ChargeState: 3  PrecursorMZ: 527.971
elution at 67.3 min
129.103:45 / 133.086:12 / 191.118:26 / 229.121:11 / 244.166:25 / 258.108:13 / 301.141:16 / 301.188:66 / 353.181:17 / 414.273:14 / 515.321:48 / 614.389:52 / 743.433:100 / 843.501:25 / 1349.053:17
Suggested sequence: GVEQLAAAVEVTLGPK
Assignment confidence: 90%
Modified residues: none
Chemical formula: C70H120N18O23
Matched intensity: 77%
Stretches of unproven order: G1-V9, P15-K16
Ions assigned:
129.103:45 <a(2)+> / 133.086:12 <unknown> / 191.118:26 <unknown> / 229.121:11 <internal VE> / 244.166:25 <y(2)+> / 258.108:13 <internal EQ> / 301.141:16 <unknown> / 301.188:66 <y(3)+> / 353.181:17 <unknown> / 414.273:14 <y(4)+> / 515.321:48 <y(5)+> / 614.389:52 <y(6)+> / 743.433:100 <y(7)+> / 843.501:25 <unknown> / 1349.053:17 <unknown>

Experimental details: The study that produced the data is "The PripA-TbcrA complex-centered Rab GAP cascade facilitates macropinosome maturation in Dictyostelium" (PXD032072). The sample material stems from Dictyostelium discoideum. Protease for the digest: trypsin. MS2 spectra: HCD, acquired on Q Exactive.